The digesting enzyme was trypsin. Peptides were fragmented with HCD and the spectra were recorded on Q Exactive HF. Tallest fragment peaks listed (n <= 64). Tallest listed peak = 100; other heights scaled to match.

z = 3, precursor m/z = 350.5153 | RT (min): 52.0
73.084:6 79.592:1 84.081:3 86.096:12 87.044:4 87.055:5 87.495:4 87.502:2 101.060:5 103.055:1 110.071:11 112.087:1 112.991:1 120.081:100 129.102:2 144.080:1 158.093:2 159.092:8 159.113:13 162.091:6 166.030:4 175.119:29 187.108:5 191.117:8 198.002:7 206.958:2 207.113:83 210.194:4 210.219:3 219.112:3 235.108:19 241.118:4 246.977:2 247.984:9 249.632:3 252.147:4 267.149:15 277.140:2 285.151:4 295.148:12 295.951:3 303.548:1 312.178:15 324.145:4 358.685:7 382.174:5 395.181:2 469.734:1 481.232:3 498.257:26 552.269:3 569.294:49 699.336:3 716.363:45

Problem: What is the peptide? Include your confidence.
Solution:
1. VSFFAWHR: 99%

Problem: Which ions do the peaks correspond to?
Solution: Imm-H = 110.071, Imm-R-NH3 = 112.087, Imm-F = 120.081, y1-NH3 = 158.093, Imm-W = 159.092, a2 = 159.113, y1 = 175.119, b2 = 187.108, int. FA-CO = 191.117, int. SF-CO = 207.113, int. FA = 219.112, int. SF = 235.108, y3-NH3++ = 241.118, y3++ = 249.632, y4++ = 285.151, y2-NH3 = 295.148, y2 = 312.178, int. WH = 324.145, y5++ = 358.685, int. SFF = 382.174, int. AWH = 395.181, y3-NH3 = 481.232, y3 = 498.257, y4-NH3 = 552.269, y4 = 569.294, y5-NH3 = 699.336, y5 = 716.363

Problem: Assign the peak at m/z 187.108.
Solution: m/z 187.108, ion b2, the first 2 residues (VS), charge 1+.

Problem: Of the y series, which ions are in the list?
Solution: y1, y2, y3, y4 and y5.

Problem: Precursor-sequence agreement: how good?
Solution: m/z (calc) = 350.5154; error = -0.2 ppm.

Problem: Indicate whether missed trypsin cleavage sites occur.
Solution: None present.